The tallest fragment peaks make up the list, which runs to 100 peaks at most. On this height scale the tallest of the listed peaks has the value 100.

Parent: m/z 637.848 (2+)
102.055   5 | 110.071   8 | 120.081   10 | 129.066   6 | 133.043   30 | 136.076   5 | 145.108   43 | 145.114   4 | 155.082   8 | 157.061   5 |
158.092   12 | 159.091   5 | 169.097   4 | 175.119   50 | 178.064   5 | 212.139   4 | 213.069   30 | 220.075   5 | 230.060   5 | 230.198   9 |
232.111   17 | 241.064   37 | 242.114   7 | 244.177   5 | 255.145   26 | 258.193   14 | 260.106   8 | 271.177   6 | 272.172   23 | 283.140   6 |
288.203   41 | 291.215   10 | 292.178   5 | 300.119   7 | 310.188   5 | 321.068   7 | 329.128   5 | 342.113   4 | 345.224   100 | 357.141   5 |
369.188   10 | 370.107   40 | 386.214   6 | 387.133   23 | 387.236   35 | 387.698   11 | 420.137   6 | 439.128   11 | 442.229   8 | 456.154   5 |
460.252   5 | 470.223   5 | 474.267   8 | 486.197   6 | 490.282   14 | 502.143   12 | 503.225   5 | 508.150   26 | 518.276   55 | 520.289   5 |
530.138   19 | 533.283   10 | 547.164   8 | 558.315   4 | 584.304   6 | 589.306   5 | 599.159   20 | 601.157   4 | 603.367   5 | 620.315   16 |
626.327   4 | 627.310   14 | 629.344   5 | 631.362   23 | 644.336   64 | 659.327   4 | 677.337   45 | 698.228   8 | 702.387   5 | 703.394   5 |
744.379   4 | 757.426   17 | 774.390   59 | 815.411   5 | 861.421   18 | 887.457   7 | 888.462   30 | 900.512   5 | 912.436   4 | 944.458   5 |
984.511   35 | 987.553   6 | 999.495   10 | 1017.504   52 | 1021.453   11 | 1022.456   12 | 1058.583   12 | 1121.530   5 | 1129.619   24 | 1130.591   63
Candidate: (+144.10)-IEMLPSDGLR
Estimated probability: 0.99
Competing matches: -
PTMs: an iTRAQ 4-plex tag on the N-terminus
Formula: C52[13C]3H95N14[15N]O17S
Calculated mass: 1273.6822 Da
Protein match: Bactericidal permeability-increasing protein (Bpi, Q67E05)
Organism: Mus musculus
Labelled peaks: 175.119 [y1], 288.203 [y2], 345.224 [y3], 460.252 [y4], 644.336 [y6], 757.426 [y7], 888.462 [y8], 1017.504 [y9], 258.193 [b1], 387.236 [b2], 518.276 [b3], 631.362 [b4], 158.092 [y1-NH3], 271.177 [y2-NH3], 626.327 [y6-H2O], 627.310 [y6-NH3], 999.495 [y9-H2O], 230.198 [a1], 490.282 [a3], 603.367 [a4], 300.119 [internal PSD], 357.141 [internal PSDG], 470.223 [internal PSDGL], 102.055 [E immonium], 145.108 [cleaved tag]

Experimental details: The sample was taken from Mus musculus. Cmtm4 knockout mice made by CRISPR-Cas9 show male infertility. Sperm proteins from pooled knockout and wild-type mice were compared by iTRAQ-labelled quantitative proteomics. The sample: material: sperm; itraq mix: Cmtm4 knockout and wild type. Protein cleavage by trypsin. Run on Q Exactive.